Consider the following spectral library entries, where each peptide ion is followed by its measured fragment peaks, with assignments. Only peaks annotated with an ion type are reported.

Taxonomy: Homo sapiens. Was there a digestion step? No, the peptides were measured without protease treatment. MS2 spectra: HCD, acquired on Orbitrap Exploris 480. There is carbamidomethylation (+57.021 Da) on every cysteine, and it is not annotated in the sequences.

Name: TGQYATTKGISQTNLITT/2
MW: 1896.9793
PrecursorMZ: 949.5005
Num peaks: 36
136.08 176 Y immonium
159.08 281 b2
200.14 137 internal NL-CO
203.10 266 y2-H2O
215.14 319 internal IT
216.10 517 internal SQ
221.11 517 y2
228.13 215 internal NL
287.14 999 b3
329.18 302 internal ISQ
422.20 163 a4
431.19 134 internal SQTN
450.20 260 b4
503.22 164 b5-H2O
521.24 425 b5
604.28 140 b6-H2O
618.82 145 b12 2+
622.29 148 b6
660.33 336 b13-H2O 2+
660.84 358 b13-H2O 2+ iso1
669.34 235 b13 2+
716.40 120 y14-NH3 2+
717.36 360 b14-H2O 2+
717.86 373 b14-H2O 2+ iso1
726.36 331 b14 2+
726.86 400 b14 2+ iso1
773.90 158 b15-H2O 2+
774.39 305 b15-NH3 2+
782.90 653 b15 2+
783.40 764 b15 2+ iso1
851.43 144 b8
908.45 282 b9
1021.53 681 b10
1108.57 173 b11
1236.62 174 b12
1451.71 230 b14
Probability correct: 0.99

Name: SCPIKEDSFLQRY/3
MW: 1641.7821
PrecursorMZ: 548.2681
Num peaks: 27
120.08 792 F immonium
136.08 293 Y immonium
182.08 97 y1
183.15 999 internal PI-CO
211.15 255 internal PI
220.08 390 a2
242.19 104 internal IK
248.07 667 b2
338.18 125 y2
339.24 97 internal PIK
449.22 89 y3-NH3
466.24 424 y3
468.28 117 internal PIKE
579.32 475 y4
583.31 127 internal PIKED
584.79 102 y9-NH3 2+
593.30 752 y9 2+
649.84 162 y10 2+
689.37 108 y11-H2O 2+
698.37 646 y11 2+
726.39 179 y5
813.43 416 y6
928.45 480 y7
1039.49 95 y8-H2O
1057.50 779 y8
1185.59 735 y9
1298.68 121 y10
Probability correct: 0.99

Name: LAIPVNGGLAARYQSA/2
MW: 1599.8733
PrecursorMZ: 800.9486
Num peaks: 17
136.08 267 Y immonium
157.13 114 a2
185.13 389 b2
311.17 190 internal PVN
624.31 84 y5
643.83 139 y13-NH3 2+
652.34 509 y13 2+
695.35 149 y6
708.88 80 y14 2+
766.38 267 y7
879.47 98 y8
936.49 153 y9
993.51 379 y10
1090.53 120 y11-NH3
1107.55 925 y11
1206.62 228 y12
1303.68 999 y13
Probability correct: 0.99